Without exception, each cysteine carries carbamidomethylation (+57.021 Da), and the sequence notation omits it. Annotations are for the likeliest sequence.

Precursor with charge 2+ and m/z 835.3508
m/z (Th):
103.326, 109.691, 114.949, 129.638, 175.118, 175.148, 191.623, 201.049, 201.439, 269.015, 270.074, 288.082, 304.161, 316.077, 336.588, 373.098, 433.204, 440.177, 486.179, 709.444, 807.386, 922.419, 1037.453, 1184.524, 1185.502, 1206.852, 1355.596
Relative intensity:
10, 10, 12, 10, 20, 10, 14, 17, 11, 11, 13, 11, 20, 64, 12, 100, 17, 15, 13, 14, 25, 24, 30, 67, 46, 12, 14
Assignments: b4+ (373.098), y9+ (1184.524), b3+ (316.077), y8+ (1037.453), y6+ (807.386), y7+ (922.419), y2+ (304.161), y1+ (175.118), y3+ (433.204), b2+ (201.049), b5+ (486.179), a3+ (288.082)
Ranking:
1. [+27.9949]-GDDGIFDDNFIEER (prob. 90%)
Theoretical neutral mass: 1668.6904 Da | Cleavages seen: 10 of 13 | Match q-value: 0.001 | From protein: Sorting nexin-3 (SNX3, O60493) | Position in protein: 105-118 | Species: Homo sapiens | Observed mass: 1668.687 Da

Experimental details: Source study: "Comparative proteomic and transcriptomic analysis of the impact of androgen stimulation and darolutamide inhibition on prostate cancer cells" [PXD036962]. The specimen is from Homo sapiens. VCaP cells lysed in 5% SDS, trypsin digestion (S-trap), high-pH reverse phase fractionation into 6 fractions, 2 h nanoLC-MS/MS on Q Exactive Plus, label-free quantification with MaxQuant. Experimental condition: strain: VCaP; material: prostate cancer cell line. Digestion was done with trypsin. These are HCD spectra acquired on Q Exactive Plus.